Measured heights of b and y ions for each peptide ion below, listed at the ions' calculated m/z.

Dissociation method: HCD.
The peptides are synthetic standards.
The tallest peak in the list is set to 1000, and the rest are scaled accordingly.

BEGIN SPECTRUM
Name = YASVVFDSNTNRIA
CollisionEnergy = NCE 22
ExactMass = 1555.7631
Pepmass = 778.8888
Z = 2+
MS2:
203.139:56 [y2+]
235.108:215 [b2+]
322.140:206 [b3+]
359.240:36 [y3+]
421.208:239 [b4+]
473.283:77 [y4+]
519.254:22 [y9++]
520.277:339 [b5+]
568.788:46 [y10++]
574.331:81 [y5+]
618.323:38 [y11++]
661.839:98 [y12++]
667.345:67 [b6+]
677.823:534 [b12++]
688.374:94 [y6+]
697.357:24 [y13++]
734.365:439 [b13++]
775.406:236 [y7+]
782.372:77 [b7+]
890.433:366 [y8+]
1037.501:1000 [y9+]
1084.495:21 [b10+]
1136.569:644 [y10+]
1235.638:74 [y11+]
1322.670:125 [y12+]
1354.639:34 [b12+]
END SPECTRUM

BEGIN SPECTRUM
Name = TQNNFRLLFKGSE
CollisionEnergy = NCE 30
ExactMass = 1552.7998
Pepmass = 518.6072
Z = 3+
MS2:
148.060:67 [y1+]
230.114:258 [b2+]
235.092:34 [y2+]
284.142:2 [y5++]
292.114:29 [y3+]
340.684:5 [y6++]
344.156:10 [b3+]
381.188:19 [b6++]
397.226:2 [y7++]
420.209:103 [y4+]
437.730:14 [b7++]
458.199:4 [b4+]
475.277:50 [y8++]
494.272:2 [b8++]
548.811:82 [y9++]
567.277:130 [y5+]
567.806:2 [b9++]
605.268:2 [b5+]
605.833:127 [y10++]
631.854:3 [b10++]
660.365:7 [b11++]
662.854:1000 [y11++]
680.361:33 [y6+]
703.881:4 [b12++]
726.883:175 [y12++]
761.369:4 [b6+]
793.445:20 [y7+]
874.453:5 [b7+]
949.547:5 [y8+]
987.537:3 [b8+]
1096.615:7 [y9+]
END SPECTRUM

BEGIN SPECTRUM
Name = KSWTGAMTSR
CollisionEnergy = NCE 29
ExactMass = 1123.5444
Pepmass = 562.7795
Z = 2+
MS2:
175.119:109 [y1+]
216.134:154 [b2+]
262.151:17 [y2+]
363.199:20 [y3+]
402.214:43 [b3+]
494.239:75 [y4+]
503.261:40 [b4+]
565.276:96 [y5+]
622.298:480 [y6+]
723.345:582 [y7+]
909.425:639 [y8+]
996.457:1000 [y9+]
END SPECTRUM